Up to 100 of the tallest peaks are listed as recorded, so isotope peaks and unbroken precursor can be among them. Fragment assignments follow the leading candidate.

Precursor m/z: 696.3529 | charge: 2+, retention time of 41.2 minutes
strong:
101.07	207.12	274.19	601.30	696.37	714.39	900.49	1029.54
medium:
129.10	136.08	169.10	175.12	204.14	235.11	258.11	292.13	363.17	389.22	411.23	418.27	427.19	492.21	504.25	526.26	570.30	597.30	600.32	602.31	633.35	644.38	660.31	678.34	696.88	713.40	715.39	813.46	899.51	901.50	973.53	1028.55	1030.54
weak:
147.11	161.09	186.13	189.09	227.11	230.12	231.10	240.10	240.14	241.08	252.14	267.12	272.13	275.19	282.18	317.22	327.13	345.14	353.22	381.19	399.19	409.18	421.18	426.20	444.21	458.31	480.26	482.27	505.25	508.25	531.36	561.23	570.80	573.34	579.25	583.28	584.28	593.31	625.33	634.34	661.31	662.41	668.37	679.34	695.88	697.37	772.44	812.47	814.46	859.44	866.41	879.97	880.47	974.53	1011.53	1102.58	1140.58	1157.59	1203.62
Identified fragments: imm Q 101.07, imm Y 136.08, y1+ 175.12, a2+ 207.12, internal QE-CO 230.12, b2+ 235.11, internal QE-H2O 240.10, internal QE 258.11, y2+ 274.19, y2+ M+1 275.19, internal YQ 292.13, internal QES-H2O 327.13, internal QES 345.14, b3+ 363.17, y3+ 389.22, internal YQE 421.18, internal PN[+0.9840]DV 427.19, internal QESV 444.21, b4+ 492.21, y4+ 504.25, y4+ M+1 505.25, y10-H2O++ 570.30, y10-H2O++ M+1 570.80, b5+ 579.25, y5+ 601.30, y5+ M+1 602.31, b6-H2O+ 660.31, b6-H2O+ M+1 661.31, y6+ 714.39, y6+ M+1 715.39, y7+ 813.46, y7+ M+1 814.46, y8+ 900.49, y8+ M+1 901.50, y9-H2O+ 1011.53, y9+ 1029.54, y9+ M+1 1030.54, y10-NH3+ 1140.58, y10+ 1157.59
Suggested sequence: AYQESVLPN[+0.9840]DVR (high)
PTMs: deamidation on N9; Formula: C60H94N16O22; Precursor mass error: +13.2 ppm; Intensity explained: 60%; Bonds covered: 10 of 11; Source protein: Transketolase (tkt, A0AAW9JZU0); Protein's organism: Carnobacterium maltaromaticum; Residues the ladder does not order: A1-Y2

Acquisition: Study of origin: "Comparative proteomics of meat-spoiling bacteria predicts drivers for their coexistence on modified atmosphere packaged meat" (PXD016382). The sample: material: bacterial cells; medium: meat simulation medium; time: exponential growth phase. Peptides were produced with trypsin as the protease. Setup: Q Exactive HF-X, HCD.